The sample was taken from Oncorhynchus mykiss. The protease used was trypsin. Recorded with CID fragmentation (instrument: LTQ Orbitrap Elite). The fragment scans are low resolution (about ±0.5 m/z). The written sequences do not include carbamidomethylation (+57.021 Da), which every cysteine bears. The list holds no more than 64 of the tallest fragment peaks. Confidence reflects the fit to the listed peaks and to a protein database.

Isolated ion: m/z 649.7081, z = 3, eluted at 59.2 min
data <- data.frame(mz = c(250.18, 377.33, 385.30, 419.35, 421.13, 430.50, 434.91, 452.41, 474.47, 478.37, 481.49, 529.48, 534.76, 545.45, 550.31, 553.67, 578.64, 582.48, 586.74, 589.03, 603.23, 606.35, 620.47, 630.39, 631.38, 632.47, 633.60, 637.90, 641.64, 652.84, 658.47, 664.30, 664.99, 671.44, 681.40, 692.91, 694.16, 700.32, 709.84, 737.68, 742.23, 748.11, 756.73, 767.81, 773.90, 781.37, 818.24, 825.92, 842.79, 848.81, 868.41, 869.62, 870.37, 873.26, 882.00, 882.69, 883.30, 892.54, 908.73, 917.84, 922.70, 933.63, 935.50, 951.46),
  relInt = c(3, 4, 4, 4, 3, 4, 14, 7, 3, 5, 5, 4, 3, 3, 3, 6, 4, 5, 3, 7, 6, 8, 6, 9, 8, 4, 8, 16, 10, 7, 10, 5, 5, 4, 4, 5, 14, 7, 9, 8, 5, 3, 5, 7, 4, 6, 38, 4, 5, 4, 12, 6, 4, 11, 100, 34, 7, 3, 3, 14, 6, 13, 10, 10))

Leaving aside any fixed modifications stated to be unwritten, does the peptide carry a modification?
The answer is no.

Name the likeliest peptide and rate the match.
- LAGATFQYVKPLLAAEVR | 0.99

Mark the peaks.
y8++ (434.91), y6 (658.47), y12++ (694.16), y14++ (818.24), y8 (868.41), y16-H2O++ or y16-NH3++ (873.26), y16++ (882.00), y17++ (917.84), b9 (951.46)